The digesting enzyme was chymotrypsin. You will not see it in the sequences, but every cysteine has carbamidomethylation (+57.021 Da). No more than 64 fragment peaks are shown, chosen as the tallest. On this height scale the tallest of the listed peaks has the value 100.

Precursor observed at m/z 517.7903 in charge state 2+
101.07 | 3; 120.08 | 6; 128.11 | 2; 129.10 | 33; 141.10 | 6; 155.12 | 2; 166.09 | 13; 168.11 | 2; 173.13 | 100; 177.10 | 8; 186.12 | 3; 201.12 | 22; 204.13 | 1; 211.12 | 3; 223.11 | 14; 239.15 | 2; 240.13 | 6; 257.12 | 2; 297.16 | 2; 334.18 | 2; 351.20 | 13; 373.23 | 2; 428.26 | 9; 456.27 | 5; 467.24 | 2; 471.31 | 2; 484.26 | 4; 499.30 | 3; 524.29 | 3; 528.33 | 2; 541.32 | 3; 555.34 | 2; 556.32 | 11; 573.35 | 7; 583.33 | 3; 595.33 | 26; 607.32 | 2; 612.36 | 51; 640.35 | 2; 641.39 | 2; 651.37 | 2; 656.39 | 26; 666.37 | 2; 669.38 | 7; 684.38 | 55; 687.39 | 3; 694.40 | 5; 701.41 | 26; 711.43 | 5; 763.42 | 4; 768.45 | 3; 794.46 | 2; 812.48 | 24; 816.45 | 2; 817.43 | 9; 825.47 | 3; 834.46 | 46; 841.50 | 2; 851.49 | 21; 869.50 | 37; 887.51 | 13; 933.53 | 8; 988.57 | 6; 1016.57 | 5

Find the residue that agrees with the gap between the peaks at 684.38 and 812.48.
It works out to 128.10, which fits lysine (K) (residue mass 128.09).

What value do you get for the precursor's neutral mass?
First m/z − 1.00728, then × 2: 1033.566 Da.

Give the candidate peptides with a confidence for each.
TVARAGQKGF 0.99

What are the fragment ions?
a2 173.13, b7 684.38, y8 834.46, b9 869.50, a7 656.39, b8 812.48, b2 201.12, b9-H2O 851.49, y2 223.11, y1 166.09, y3 351.20, b6 556.32, b4 428.26, y8-NH3 817.43, y9 933.53, F immonium 120.08, y7 763.42, Q immonium 101.07, b5 499.30, internal KG 186.12, y6 607.32, a5 471.31, a6 528.33, a9 841.50, b7-H2O 666.37, internal AGQ 257.12, b8-H2O 794.46, y3-NH3 334.18

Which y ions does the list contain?
y1, y2, y3, y6, y7, y8 and y9.